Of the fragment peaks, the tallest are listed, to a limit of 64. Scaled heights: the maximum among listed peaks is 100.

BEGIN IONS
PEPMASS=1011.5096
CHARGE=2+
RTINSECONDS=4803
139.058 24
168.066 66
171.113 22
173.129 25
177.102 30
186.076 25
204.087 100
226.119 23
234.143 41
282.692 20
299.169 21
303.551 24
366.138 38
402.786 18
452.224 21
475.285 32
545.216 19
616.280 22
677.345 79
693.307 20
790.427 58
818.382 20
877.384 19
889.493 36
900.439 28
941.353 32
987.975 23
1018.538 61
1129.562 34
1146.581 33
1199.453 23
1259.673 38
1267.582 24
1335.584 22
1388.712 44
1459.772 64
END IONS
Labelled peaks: a2+ = 177.10, y2+ = 234.14, y4+ = 475.29, b6-H2O+ = 616.28, y6+ = 677.35, y7+ = 790.43, y8+ = 889.49, y16-H2O++ = 900.44, y9+ = 1018.54, y10-NH3+ = 1129.56, y10+ = 1146.58, y11+ = 1259.67, y12+ = 1388.71, y13+ = 1459.77
Best match: GFQTEAELQEVISDLQSK (0.99)
Mods: none; Formula: C87H140N22O33; Mass error: +4.6 ppm; Protein match: DNA repair protein RAD50 (RAD50, G3X6W2); Measured neutral mass: 2021.005 Da; Order not fixed by the main ion series: G1-E5, S13-D14, L15-Q16, S17-K18

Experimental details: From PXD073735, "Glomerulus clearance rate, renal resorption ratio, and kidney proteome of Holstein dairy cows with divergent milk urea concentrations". Sample organism: Bos taurus. Recorded for this sample: strain: German Holstein; material: kidney cortex and medulla; medium: total mixed ration, 15% crude protein. Proteins were subjected to digestion with trypsin. The instrument in this experiment was Q Exactive HF.